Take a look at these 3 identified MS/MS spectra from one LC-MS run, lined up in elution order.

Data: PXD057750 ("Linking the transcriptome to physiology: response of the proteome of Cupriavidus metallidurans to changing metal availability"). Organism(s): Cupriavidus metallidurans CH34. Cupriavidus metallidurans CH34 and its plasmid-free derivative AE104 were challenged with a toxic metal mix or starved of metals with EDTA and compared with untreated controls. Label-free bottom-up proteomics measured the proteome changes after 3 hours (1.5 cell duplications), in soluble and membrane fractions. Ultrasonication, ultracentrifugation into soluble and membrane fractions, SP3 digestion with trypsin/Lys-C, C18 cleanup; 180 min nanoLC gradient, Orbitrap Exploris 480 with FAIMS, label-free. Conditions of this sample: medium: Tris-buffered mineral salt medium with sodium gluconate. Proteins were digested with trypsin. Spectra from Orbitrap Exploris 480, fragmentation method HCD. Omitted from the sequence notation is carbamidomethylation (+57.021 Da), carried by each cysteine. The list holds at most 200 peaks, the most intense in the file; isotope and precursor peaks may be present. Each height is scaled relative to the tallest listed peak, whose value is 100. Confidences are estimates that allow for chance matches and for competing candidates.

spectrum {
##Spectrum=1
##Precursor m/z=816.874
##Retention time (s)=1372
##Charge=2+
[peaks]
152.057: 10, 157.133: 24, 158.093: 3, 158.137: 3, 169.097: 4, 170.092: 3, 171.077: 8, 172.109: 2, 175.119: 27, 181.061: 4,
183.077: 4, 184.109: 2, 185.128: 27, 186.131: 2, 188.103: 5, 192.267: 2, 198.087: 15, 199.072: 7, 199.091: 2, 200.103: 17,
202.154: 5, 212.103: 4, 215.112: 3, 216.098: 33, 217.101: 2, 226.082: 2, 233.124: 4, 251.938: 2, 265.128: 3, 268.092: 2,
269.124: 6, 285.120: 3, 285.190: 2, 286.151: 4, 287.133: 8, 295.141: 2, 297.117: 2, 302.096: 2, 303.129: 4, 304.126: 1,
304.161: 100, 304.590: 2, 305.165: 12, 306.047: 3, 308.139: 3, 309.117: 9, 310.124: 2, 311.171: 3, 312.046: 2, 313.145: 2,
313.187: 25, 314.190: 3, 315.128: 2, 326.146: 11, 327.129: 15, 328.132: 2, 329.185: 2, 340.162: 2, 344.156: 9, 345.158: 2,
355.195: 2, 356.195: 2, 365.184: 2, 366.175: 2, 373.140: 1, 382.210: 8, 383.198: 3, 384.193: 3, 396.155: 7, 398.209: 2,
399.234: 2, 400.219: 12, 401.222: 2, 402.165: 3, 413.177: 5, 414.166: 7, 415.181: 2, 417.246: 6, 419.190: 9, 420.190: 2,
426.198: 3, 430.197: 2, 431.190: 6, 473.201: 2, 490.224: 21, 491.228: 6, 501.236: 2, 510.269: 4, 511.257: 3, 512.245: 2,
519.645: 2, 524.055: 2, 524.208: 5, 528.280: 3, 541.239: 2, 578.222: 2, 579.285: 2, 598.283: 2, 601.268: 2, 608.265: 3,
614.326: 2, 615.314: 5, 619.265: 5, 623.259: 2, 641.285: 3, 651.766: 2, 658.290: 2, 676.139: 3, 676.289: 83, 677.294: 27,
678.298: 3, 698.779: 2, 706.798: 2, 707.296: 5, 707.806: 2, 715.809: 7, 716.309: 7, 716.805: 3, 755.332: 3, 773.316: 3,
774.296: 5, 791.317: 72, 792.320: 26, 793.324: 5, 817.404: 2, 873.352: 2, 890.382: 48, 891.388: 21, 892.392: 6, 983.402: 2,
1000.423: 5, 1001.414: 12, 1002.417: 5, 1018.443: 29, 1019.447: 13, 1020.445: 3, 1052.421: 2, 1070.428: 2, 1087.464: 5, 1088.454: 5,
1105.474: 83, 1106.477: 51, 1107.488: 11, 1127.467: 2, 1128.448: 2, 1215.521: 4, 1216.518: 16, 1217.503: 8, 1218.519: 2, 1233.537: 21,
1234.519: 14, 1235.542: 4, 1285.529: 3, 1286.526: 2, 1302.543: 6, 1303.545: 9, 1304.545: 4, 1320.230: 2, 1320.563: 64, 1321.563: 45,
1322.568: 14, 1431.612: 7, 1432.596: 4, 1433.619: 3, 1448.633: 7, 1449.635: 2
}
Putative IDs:
- LAQSQSQVDGEADER: 0.99
Chemical formula: C64H105N21O29
Bond coverage: 13 of 14
Identified fragments:
  157.133 a2
  158.093 y1-NH3
  158.137 a2 M+1
  172.109 internal AQ-CO
  175.119 y1
  185.128 b2
  186.131 b2 M+1
  188.103 internal QS-CO
  198.087 internal QS-H2O
  199.091 internal QS-H2O M+1
  200.103 internal AQ
  216.098 internal QS
  217.101 internal QS M+1
  285.120 internal SQS-H2O
  285.190 a3
  286.151 y2-H2O
  287.133 y2-NH3
  302.096 internal DGE
  303.129 internal SQS
  304.161 y2
  305.165 y2 M+1
  313.187 b3
  314.190 b3 M+1
  326.146 internal QSQ-H2O
  344.156 internal QSQ
  345.158 internal QSQ M+1
  382.210 b4-H2O
  400.219 b4
  401.222 b4 M+1
  402.165 y3-NH3
  419.190 y3
  420.190 y3 M+1
  431.190 internal QSQS
  473.201 y4-NH3
  490.224 y4
  491.228 y4 M+1
  510.269 b5-H2O
  511.257 b5-NH3
  528.280 b5
  598.283 b6-NH3
  608.265 y11-H2O(2+)
  615.314 b6
  619.265 y5
  676.289 y6
  677.294 y6 M+1
  678.298 y6 M+2
  715.809 y13-H2O(2+)
  716.309 y13-H2O(2+) M+1
  716.805 y13-H2O(2+) M+2
  774.296 y7-NH3
  791.317 y7
  792.320 y7 M+1
  793.324 y7 M+2
  873.352 y8-NH3
  890.382 y8
  891.388 y8 M+1
  892.392 y8 M+2
  1000.423 y9-H2O
  1001.414 y9-NH3
  1002.417 y9-NH3 M+1
  1018.443 y9
  1019.447 y9 M+1
  1020.445 y9 M+2
  1087.464 y10-H2O
  1088.454 y10-NH3
  1105.474 y10
  1106.477 y10 M+1
  1107.488 y10 M+2
  1215.521 y11-H2O
  1216.518 y11-NH3
  1233.537 y11
  1302.543 y12-H2O
  1303.545 y12-NH3
  1304.545 y12-NH3 M+1
  1320.563 y12
  1321.563 y12 M+1
  1322.568 y12 M+2
  1431.612 y13-NH3
  1448.633 y13
  1449.635 y13 M+1

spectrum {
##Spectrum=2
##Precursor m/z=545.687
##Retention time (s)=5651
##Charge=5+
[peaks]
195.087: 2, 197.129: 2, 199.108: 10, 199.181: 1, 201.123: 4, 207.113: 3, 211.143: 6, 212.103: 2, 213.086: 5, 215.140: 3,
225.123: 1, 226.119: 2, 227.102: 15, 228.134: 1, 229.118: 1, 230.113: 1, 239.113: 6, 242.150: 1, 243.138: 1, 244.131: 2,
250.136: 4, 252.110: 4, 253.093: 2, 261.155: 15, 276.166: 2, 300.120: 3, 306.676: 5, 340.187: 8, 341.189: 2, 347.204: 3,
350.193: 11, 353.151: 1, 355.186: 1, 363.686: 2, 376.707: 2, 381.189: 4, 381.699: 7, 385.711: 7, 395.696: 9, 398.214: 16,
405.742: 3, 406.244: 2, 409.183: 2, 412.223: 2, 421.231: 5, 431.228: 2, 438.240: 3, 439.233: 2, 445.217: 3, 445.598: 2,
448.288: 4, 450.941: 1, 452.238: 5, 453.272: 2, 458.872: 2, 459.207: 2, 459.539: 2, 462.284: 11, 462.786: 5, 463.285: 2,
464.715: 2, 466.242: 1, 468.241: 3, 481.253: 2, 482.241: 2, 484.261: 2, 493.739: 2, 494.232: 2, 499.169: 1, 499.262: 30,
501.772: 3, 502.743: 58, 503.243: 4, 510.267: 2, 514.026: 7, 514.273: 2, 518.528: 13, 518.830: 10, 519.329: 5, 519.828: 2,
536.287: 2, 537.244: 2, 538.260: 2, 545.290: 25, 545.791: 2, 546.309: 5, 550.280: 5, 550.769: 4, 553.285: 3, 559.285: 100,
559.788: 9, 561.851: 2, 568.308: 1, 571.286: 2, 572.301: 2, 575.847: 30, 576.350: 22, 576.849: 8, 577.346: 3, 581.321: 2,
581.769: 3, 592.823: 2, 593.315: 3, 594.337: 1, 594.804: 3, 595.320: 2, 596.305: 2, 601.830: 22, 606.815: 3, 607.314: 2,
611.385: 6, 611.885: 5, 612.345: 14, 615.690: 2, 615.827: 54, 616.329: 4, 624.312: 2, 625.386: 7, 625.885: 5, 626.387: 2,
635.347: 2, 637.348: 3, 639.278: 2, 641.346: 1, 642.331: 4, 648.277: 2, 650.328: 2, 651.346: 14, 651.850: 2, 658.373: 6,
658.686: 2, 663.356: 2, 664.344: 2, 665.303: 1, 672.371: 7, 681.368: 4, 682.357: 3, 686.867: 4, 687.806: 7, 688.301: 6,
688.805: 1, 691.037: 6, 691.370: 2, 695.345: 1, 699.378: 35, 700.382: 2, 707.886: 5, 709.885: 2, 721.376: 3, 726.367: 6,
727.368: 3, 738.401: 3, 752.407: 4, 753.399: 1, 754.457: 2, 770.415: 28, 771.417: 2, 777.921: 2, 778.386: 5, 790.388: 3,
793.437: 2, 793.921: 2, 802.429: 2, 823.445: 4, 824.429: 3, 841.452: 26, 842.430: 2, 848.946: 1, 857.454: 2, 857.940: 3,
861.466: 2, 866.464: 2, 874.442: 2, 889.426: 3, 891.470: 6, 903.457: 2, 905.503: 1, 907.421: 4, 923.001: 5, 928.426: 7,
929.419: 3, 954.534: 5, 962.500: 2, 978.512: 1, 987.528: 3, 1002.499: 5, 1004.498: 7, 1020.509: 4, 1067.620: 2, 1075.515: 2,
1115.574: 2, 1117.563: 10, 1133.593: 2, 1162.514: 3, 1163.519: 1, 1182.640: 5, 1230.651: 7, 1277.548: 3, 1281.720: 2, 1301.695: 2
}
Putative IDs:
- RRPLVMGILNVTPDSFSDGGQHATR: 0.90
Chemical formula: C116H190N38O36S
Bond coverage: 13 of 24
Identified fragments:
  276.166 y2
  347.204 y3
  363.686 y7(2+)
  405.742 b7(2+)
  406.244 b7(2+) M+1
  450.941 b12(3+)
  453.272 b8-H2O(2+)
  458.872 y13(3+)
  459.207 y13(3+) M+1
  459.539 y13(3+) M+2
  462.284 b8(2+)
  462.786 b8(2+) M+1
  463.285 b8(2+) M+2
  464.715 y9(2+)
  484.261 y4
  518.830 b9(2+)
  519.329 b9(2+) M+1
  519.828 b9(2+) M+2
  575.847 b10(2+)
  576.350 b10(2+) M+1
  576.849 b10(2+) M+2
  577.346 b10(2+) M+3
  581.769 y11(2+)
  625.386 b11(2+)
  625.885 b11(2+) M+1
  626.387 b11(2+) M+2
  639.278 y12(2+)
  687.806 y13(2+)
  688.301 y13(2+) M+1
  688.805 y13(2+) M+2
  726.367 y7
  727.368 y7 M+1
  928.426 y9
  1162.514 y11
  1163.519 y11 M+1
  1277.548 y12

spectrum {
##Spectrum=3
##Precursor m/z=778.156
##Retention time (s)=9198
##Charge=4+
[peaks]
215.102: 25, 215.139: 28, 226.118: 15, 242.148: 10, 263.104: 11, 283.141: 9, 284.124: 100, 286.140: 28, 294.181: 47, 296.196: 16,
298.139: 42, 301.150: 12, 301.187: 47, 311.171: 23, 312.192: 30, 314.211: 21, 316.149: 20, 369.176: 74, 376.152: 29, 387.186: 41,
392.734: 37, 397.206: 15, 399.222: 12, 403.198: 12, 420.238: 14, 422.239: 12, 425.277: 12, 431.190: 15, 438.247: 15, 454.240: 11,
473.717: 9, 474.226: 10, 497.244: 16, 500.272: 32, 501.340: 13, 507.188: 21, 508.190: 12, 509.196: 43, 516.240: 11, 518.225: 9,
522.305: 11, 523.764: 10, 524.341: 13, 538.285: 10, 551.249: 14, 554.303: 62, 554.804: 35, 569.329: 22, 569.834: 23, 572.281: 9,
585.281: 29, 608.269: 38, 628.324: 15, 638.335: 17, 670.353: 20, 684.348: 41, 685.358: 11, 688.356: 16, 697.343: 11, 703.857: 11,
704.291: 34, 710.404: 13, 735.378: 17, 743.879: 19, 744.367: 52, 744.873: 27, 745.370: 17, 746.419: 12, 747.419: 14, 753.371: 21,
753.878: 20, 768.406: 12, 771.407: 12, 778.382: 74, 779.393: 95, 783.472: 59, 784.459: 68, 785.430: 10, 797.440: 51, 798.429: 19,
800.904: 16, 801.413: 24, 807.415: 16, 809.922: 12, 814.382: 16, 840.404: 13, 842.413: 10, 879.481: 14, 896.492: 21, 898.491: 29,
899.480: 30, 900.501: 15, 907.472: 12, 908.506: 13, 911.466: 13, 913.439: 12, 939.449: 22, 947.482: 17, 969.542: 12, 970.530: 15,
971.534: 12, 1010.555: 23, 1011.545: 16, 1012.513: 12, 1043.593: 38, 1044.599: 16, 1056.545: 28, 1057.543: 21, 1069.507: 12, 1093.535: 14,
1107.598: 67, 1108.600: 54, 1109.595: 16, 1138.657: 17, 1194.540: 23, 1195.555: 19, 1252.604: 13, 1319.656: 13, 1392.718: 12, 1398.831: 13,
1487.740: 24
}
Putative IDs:
- MPYDPVKDFTPITLVADVPNVLVM[Oxidation]HPGK: 0.90
Chemical formula: C143H225N33O40S2
Bond coverage: 14 of 27
Identified fragments:
  286.140 internal VAD
  294.181 internal TPI-H2O
  301.187 y3
  311.171 internal VPN
  312.192 internal TPI
  376.152 internal PYD
  399.222 y7(2+)
  420.238 y4-H2O
  425.277 internal PITL
  438.247 y4
  473.717 b8(2+)
  507.188 b4
  508.190 b4 M+1
  522.305 y10-CH4SO(2+)
  524.341 internal PITLV
  554.303 y10(2+)
  554.804 y10(2+) M+1
  585.281 y5
  684.348 y6
  688.356 y13-NH3(2+)
  744.367 b13-H2O(2+)
  744.873 b13-H2O(2+) M+1
  745.370 b13-H2O(2+) M+2
  753.371 b13(2+)
  753.878 b13(2+) M+1
  797.440 y7
  800.904 b14-H2O(2+)
  801.413 b14-NH3(2+)
  809.922 b14(2+)
  814.382 b7-NH3
  879.481 y8-NH3
  896.492 y8
  1010.555 y9
  1043.593 y10-CH4SO
  1044.599 y10-CH4SO M+1
  1107.598 y10
  1108.600 y10 M+1
  1109.595 y10 M+2
  1194.540 b10
  1392.718 y13
  1487.740 b13-H2O
Looks chimeric with: DVTAIAGPASEGMLVTLPADFSADPANAALVK [z=4] - b2 215.102, b3 316.149, b4 387.186, b5 500.272, y5 501.340, y8 783.472, y10 969.542